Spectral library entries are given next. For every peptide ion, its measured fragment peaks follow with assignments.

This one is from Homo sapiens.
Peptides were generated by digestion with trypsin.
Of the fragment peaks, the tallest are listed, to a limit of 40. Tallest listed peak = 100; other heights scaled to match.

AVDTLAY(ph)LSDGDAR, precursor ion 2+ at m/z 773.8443
298.152 ... 9
312.149 ... 11
330.163 ... 11 internal DTL
387.187 ... 26 b4
418.201 ... 12 y4
428.159 ... 10 internal LAY(ph)
455.247 ... 10
457.230 ... 11
458.229 ... 12
471.210 ... 10
471.692 ... 9
472.241 ... 21
482.259 ... 27 b5-H2O
500.263 ... 20
500.276 ... 24 b5
524.214 ... 9 y9++
533.227 ... 16 y5
572.309 ... 19
580.749 ... 34 y10++
620.265 ... 61 y6
621.313 ... 10
622.315 ... 11
688.789 ... 9 y12++
688.804 ... 10
689.792 ... 11
733.344 ... 41 y7
733.360 ... 11
756.333 ... 14
758.319 ... 9
765.833 ... 12
798.321 ... 10
814.333 ... 10 b7
815.335 ... 18
976.377 ... 92 y8
976.446 ... 10
977.395 ... 10
1047.401 ... 10
1047.417 ... 100 y9
1047.438 ... 16
1376.575 ... 15 y12
Confidence: almost certain, 99%